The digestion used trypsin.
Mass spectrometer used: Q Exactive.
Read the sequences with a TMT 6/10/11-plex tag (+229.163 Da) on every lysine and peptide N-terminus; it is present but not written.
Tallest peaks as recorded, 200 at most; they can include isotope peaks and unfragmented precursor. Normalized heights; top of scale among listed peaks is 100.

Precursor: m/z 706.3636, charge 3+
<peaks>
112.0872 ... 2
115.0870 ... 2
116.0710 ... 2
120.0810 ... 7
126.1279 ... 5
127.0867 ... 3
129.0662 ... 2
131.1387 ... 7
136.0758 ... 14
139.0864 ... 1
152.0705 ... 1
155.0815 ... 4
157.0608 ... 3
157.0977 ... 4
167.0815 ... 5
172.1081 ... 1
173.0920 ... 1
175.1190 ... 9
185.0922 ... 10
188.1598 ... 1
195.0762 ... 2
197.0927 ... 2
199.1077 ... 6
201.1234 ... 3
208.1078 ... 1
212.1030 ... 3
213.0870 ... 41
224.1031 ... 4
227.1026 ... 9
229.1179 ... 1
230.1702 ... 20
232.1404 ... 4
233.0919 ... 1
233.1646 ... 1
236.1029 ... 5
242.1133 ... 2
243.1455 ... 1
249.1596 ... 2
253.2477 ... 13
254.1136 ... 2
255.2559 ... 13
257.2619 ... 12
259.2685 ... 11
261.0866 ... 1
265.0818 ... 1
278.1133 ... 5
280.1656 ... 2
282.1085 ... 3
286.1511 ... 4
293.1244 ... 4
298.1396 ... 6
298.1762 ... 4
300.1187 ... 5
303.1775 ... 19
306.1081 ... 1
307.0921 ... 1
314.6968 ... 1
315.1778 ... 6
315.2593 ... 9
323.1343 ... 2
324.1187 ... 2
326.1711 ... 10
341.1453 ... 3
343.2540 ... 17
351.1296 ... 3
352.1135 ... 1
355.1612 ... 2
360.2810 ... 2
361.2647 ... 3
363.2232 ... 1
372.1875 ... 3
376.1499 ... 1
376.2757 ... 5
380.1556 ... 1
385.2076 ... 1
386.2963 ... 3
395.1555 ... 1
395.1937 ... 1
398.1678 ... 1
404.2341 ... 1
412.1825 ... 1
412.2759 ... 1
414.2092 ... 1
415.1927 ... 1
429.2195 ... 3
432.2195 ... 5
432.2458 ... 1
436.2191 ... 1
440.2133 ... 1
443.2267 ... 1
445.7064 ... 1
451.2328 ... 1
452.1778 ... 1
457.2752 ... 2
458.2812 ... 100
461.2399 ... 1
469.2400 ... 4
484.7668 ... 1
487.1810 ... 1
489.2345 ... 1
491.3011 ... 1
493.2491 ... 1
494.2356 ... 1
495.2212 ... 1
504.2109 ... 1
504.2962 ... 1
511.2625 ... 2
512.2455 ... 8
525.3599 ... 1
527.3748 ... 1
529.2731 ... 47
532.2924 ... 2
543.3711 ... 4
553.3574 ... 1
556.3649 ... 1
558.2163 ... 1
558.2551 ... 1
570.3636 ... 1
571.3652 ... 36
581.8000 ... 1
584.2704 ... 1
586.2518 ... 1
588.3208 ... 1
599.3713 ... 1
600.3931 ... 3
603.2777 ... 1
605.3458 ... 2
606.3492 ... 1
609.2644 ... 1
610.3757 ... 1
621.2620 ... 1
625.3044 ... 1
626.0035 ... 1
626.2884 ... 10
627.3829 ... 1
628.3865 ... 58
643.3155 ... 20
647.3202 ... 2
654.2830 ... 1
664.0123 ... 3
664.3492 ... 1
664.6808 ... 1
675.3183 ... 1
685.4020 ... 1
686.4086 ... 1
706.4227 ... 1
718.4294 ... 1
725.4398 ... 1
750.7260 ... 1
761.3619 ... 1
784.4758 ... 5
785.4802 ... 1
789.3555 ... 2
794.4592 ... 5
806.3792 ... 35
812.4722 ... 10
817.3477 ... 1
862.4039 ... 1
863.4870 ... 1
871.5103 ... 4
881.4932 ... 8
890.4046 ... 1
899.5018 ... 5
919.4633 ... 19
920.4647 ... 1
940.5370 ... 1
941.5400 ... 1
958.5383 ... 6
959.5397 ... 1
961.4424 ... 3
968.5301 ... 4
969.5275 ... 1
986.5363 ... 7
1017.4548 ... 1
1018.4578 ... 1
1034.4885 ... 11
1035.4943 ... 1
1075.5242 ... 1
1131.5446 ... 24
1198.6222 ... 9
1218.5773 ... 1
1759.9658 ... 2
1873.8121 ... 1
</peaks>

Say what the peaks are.
175.1190 = y1+ +R | 232.1404 = y2+ +G | 303.1775 = y3+ +A | 432.2195 = y4+ +E | 529.2731 = y5+ +P | 643.3155 = y6+ +N | 806.3792 = y7+ +Y | 919.4633 = y8+ +I | 1034.4885 = y9+ +D | 1131.5446 = y10+ +P | 1218.5773 = y11+ +S | 343.2540 = b1+ +L | 458.2812 = b2+ +N[Deamidated] | 571.3652 = b3+ +I | 628.3865 = b4+ +G | 725.4398 = b5+ +P | 812.4722 = b6+ +S | 899.5018 = b7+ +S | 986.5363 = b8+ +S | 1198.6222 = b10+ +PD | 286.1511 = y3-NH3+ | 414.2092 = y4-H2O+ | 415.1927 = y4-NH3+ | 511.2625 = y5-H2O+ | 512.2455 = y5-NH3+ | 625.3044 = y6-H2O+ | 626.2884 = y6-NH3+ | 789.3555 = y7-NH3+ | 451.2328 = y8-H2O++ | 1017.4548 = y9-NH3+ | 553.3574 = b3-H2O+ | 610.3757 = b4-H2O+ | 794.4592 = b6-H2O+ | 881.4932 = b7-H2O+ | 968.5301 = b8-H2O+ | 315.2593 = a1+ | 543.3711 = a3+ | 600.3931 = a4+ | 784.4758 = a6+ | 871.5103 = a7+ | 958.5383 = a8+ | 127.0867 = internal GP-CO | 129.0662 = internal AG | 155.0815 = internal GP | 157.0977 = internal PS-CO | 167.0815 = internal PS-H2O | 185.0922 = internal PS | 199.1077 = internal PE-CO | 201.1234 = internal N[Deamidated]I-CO | 212.1030 = internal NP | 213.0870 = internal PD | 224.1031 = internal GPS-H2O | 227.1026 = internal PE | 229.1179 = internal N[Deamidated]I | 242.1133 = internal GPS | 278.1133 = internal YN | 282.1085 = internal SPD-H2O | 298.1396 = internal PEA | 300.1187 = internal SPD | 323.1343 = internal NPE-H2O | 326.1711 = internal PDI | 341.1453 = internal NPE | 355.1612 = internal PEAG | 412.1825 = internal NPEA | 489.2345 = internal PDIY | 504.2109 = internal YNPE | 603.2777 = internal PDIYN | 112.0872 = Imm-R-NH3 | 136.0758 = Imm-Y | 230.1702 = cleaved tag | 126.1279 = reporter | 131.1387 = reporter | 785.4802 = a6+ isotope | 920.4647 = y8+ isotope | 959.5397 = a8+ isotope | 969.5275 = b8-H2O+ isotope | 1018.4578 = y9-NH3+ isotope | 1035.4943 = y9+ isotope

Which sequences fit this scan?
LN[Deamidated]IGPSSSPDIYNPEAGR (confident)

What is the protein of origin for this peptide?
Legumin A2 (LEGA2, P15838, Pisum sativum), residues 348 to 365 (not unique: other genes encoding it, 5).